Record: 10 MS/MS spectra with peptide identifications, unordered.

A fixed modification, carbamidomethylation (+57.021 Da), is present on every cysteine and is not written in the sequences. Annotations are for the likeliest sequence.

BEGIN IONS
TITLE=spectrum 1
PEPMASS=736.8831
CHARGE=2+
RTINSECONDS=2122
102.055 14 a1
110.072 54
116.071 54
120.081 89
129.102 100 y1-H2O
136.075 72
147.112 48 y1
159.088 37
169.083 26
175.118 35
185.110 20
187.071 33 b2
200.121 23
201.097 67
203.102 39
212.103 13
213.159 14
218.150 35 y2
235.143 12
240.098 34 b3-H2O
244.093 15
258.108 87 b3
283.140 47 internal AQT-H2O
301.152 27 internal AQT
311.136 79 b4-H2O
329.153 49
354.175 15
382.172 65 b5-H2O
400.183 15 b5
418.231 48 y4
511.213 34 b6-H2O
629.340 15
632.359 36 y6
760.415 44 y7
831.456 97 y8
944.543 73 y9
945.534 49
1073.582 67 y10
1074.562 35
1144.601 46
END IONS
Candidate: EGAAAELAQTLAEAK
Certainty: 99%
Also possible: none
Backbone bonds with an ion: 10 of 14; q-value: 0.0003; Source protein: (wild Malaysian banana) hypothetical protein (GSMUA_159020.1, A0A804JFP4)

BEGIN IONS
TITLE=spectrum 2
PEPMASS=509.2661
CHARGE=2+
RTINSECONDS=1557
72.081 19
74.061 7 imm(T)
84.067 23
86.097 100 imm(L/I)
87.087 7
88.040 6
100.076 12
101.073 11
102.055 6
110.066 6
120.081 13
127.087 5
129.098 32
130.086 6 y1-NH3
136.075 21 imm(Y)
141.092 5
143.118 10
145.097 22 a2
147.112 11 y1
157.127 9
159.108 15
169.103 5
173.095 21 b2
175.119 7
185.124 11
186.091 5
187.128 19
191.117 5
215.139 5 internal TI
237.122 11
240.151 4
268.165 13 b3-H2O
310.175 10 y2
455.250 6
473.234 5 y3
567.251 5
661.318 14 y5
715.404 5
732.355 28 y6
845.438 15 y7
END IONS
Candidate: ATIASTYYK
Certainty: 99%
Also possible: none
Backbone bonds with an ion: 6 of 8; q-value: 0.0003

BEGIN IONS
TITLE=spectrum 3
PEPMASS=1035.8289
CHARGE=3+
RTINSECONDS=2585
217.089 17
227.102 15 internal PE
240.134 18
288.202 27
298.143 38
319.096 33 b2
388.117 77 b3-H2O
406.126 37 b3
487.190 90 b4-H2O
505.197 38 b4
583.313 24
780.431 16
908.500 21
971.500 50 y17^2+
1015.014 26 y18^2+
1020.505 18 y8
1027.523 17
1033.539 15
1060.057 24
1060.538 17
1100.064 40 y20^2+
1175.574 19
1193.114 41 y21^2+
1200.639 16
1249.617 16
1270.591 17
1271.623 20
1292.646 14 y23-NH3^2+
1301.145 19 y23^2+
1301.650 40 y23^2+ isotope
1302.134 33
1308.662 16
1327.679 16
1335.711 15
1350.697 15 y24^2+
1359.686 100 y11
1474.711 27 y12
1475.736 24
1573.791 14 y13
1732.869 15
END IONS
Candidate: (ac)-M(ox)ESVSEWGLSPLSAVDPEIHDLIEHEK
Certainty: 90%
Also possible: none
Backbone bonds with an ion: 11 of 26; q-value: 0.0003

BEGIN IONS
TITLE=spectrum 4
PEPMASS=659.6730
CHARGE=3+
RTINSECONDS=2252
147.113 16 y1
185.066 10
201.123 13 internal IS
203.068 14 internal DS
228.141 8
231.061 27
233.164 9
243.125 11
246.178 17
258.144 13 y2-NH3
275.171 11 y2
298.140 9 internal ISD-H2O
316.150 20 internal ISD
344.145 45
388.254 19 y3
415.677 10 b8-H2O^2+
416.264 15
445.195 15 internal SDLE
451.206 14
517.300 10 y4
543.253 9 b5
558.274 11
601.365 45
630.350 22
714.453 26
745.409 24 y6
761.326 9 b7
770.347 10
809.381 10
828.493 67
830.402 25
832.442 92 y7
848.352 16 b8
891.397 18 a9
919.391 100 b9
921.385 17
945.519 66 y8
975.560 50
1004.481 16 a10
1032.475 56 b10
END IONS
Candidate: AAREDSMSAIISDLELQK
Certainty: 99%
Also possible: none
Backbone bonds with an ion: 11 of 17; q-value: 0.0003; Source protein: (wild Malaysian banana) hypothetical protein (GSMUA_91550.1, A0A804KCN8)
Probable second peptide in the scan: DDLFNINAGIVK/2 at m/z 659.85, with b2 231.06, b3 344.15, y6 601.37, y7 714.45, y8 828.49, y9 975.56

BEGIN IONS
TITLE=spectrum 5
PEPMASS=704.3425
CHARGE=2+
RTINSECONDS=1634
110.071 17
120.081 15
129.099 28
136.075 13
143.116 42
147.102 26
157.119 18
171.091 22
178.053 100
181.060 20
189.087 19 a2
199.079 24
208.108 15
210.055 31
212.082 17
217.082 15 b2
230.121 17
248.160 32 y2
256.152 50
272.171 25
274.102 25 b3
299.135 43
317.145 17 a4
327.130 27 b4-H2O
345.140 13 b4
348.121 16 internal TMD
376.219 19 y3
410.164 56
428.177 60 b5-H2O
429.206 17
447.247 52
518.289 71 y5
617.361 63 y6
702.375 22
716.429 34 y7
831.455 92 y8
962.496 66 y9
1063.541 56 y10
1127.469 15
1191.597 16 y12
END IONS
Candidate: ESGATMDVVAAQTK
Certainty: 99%
Also possible: none
Backbone bonds with an ion: 10 of 13; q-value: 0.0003

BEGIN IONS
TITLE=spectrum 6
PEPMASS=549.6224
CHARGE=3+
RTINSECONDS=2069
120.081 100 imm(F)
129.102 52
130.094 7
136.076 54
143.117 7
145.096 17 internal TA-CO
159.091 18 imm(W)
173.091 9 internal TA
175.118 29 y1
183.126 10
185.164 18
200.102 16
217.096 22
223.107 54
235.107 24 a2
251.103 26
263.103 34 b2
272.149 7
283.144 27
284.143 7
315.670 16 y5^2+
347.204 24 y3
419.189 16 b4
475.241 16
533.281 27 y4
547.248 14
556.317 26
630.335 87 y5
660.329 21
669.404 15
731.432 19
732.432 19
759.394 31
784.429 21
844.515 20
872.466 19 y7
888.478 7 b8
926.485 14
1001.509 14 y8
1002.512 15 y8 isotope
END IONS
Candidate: FDVGVKEIEPWTAR
Certainty: 99%
Also possible: none
Backbone bonds with an ion: 9 of 13; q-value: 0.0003

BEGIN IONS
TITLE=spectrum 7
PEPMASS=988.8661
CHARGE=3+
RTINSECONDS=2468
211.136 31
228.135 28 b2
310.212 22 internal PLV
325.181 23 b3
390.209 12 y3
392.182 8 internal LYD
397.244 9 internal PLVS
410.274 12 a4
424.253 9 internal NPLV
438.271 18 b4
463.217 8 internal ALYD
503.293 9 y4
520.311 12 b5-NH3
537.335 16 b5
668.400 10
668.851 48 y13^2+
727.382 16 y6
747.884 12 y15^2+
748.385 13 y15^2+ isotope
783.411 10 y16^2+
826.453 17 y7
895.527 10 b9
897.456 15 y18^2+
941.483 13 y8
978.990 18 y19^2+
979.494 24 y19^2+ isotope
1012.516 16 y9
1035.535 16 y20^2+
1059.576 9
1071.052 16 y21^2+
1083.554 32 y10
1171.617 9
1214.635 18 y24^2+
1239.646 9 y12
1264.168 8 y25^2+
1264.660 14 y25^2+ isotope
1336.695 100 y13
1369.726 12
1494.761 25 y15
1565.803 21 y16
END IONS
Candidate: LNPLVSSLALYDIAGTPGVAADVSHINTR
Certainty: 99%
Also possible: none
Backbone bonds with an ion: 19 of 28; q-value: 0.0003

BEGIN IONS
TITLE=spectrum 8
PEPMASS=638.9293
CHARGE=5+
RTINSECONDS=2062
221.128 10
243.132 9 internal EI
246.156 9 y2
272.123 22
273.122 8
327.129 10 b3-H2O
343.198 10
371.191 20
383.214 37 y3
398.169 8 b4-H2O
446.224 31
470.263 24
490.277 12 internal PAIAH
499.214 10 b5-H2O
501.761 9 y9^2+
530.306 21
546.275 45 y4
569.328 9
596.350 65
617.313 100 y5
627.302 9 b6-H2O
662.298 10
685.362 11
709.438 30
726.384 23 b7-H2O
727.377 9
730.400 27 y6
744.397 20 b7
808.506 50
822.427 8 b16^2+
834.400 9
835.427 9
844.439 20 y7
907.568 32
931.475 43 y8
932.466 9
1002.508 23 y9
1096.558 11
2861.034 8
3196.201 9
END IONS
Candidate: ETNATKVPAIAHPLAEESSEIASNIAYHAR
Certainty: 90%
Also possible: none
Backbone bonds with an ion: 10 of 29; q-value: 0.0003; Source protein: Alpha-1,4 glucan phosphorylase (GSMUA_181950.1, A0A804JP58)

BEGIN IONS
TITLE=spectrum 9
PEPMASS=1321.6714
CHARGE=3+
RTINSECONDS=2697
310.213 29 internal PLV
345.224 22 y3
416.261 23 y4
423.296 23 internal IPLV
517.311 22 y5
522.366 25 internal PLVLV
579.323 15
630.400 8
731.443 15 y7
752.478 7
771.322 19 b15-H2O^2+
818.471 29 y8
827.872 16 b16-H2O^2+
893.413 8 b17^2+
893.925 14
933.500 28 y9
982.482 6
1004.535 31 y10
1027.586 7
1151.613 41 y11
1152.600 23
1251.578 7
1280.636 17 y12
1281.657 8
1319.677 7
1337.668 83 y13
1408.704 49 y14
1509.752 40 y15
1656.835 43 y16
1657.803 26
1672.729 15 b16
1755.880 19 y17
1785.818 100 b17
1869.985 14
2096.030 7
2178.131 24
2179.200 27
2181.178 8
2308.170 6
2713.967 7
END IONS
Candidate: AQGAGFHMSQQEEASLIPLVLVFTAGEFADSTLTAIGR
Certainty: 90%
Also possible: none
Backbone bonds with an ion: 16 of 37; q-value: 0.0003

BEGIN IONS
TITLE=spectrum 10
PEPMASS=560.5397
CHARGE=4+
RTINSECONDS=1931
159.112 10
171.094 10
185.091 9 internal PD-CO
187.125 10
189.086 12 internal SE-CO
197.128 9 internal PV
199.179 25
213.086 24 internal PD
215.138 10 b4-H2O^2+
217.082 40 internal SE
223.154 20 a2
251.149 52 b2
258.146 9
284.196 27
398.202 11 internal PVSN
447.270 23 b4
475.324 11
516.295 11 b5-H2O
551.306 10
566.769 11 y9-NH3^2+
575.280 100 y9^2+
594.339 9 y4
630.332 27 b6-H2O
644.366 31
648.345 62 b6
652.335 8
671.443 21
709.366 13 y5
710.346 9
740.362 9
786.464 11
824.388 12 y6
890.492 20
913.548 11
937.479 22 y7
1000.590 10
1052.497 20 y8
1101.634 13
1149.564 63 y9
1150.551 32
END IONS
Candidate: HLPVSNISEIPDLDDQYRK
Certainty: 99%
Also possible: none
Backbone bonds with an ion: 9 of 18; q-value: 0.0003

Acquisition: Organism: Musa AAB Group. Sample details: material: fruit pulp; extract: phenol extraction, ammonium acetate precipitation, tryptic digest. Protease used: trypsin. These spectra were measured on Q Exactive.